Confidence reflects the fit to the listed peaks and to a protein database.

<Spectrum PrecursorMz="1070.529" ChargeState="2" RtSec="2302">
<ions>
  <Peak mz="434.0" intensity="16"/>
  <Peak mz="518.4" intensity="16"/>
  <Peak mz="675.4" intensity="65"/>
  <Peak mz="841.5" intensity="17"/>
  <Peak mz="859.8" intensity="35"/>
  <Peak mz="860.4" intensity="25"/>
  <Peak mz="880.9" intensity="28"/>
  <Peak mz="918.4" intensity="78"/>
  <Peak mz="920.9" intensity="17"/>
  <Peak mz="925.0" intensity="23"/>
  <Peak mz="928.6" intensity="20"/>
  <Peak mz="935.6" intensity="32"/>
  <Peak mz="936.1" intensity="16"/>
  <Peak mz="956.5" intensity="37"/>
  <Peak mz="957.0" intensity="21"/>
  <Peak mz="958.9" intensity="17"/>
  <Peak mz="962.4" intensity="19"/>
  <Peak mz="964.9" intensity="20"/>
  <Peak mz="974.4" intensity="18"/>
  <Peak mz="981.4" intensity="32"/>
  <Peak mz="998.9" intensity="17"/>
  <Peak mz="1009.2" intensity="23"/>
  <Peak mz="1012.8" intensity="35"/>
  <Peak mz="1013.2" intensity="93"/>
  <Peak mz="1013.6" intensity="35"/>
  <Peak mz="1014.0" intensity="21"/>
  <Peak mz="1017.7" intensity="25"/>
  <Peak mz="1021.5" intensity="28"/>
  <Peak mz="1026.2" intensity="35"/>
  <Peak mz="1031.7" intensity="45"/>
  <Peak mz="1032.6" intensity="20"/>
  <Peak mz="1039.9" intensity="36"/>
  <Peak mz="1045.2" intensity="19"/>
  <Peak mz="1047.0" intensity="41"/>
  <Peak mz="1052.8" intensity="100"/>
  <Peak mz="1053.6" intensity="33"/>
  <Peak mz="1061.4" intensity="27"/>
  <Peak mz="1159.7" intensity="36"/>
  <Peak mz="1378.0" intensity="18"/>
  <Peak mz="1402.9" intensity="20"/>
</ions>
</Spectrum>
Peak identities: 675.4 = y(6); 918.4 = y(8); 1031.7 = y(9); 1159.7 = y(10); 1402.9 = y(12); 880.9 = y(15)(2+); 962.4 = y(16)(2+); 1013.2 = y(17)(2+); 981.4 = b(8); 1061.4 = parent-H2O(2+); 1032.6 = y(9)+i
First choice: DTYKTEQDKLQDQISTAR
Confidence: very high
Formula: C89H146N26O35
Calculated monoisotopic mass: 2139.0444 Da
Cleavages seen: 8 of 17
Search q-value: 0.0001
Order taken from the database: K4-E6, Q7-D8, Q11-D12, Q13-R18

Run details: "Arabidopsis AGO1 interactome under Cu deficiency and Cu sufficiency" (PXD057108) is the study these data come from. Organism(s): Arabidopsis thaliana. The study searches for proteins interacting with ARGONAUTE 1 (AGO1) in Arabidopsis seedlings grown under copper deficiency or copper sufficiency. Twin-Strep-tagged AGO1 complexes from independent transgenic lines were affinity purified and identified by tandem MS, with a TST-GFP line as a control for nonspecific binding. Sample conditions: strain: Col-0; material: seedlings; time: 12 days growth; extract: Strep-Tactin affinity purification of TST-AGO1 complexes. Protease used: trypsin. Tandem mass spectra were obtained on Orbitrap Fusion by means of CID fragmentation. Fragment masses are of low resolution, good to about 0.5 m/z.